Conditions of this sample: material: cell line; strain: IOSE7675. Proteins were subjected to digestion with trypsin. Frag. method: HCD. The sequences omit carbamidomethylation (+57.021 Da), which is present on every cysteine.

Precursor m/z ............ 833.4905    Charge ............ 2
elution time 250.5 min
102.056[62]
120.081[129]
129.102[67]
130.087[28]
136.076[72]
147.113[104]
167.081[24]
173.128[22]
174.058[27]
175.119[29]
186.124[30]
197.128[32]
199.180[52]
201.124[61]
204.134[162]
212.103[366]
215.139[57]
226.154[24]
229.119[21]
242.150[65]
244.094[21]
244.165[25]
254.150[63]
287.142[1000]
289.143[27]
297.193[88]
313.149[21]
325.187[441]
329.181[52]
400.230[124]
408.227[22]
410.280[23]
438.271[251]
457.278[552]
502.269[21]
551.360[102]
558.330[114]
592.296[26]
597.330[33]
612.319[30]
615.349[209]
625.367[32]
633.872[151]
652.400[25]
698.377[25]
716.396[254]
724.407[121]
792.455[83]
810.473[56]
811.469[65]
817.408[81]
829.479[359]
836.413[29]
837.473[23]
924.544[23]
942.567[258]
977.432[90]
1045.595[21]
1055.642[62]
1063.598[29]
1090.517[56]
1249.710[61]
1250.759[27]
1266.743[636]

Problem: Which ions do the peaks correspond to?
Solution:
  147.113 y_1
  204.134 y_2
  457.278 y_5
  558.330 y_6
  615.349 y_7
  716.396 y_8
  829.479 y_9
  942.567 y_10
  1055.642 y_11
  1266.743 y_13
  633.872 y_13++
  174.058 b_1
  287.142 b_2
  400.230 b_3
  724.407 b_6
  129.102 y_1-H2O
  130.087 y_1-NH3
  186.124 y_2-H2O
  811.469 y_9-H2O
  924.544 y_10-H2O
  1249.710 y_13-NH3
  625.367 y_13-NH3++
  197.128 internal-LT-H2O
  212.103 internal-PN
  215.139 internal-LT
  254.150 internal-PGV
  313.149 internal-GTPG
  325.187 internal-LPN
  438.271 internal-LLPN
  551.360 internal-PNILL
  652.400 internal-PNILLT

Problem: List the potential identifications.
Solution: (ac)-MLLPNILLTGTPGVGK
Reliability: very likely

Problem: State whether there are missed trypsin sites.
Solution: Zero missed sites.

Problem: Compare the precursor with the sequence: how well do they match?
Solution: The calculated m/z equals 833.4840; accordingly, the error equals +7.8 ppm.

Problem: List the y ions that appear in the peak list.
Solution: y1, y2, y5, y6, y7, y8, y9, y10, y11 and y13.

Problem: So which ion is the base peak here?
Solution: At m/z 287.142: b_2, corresponding to the first 2 residues (ML), charge 1+.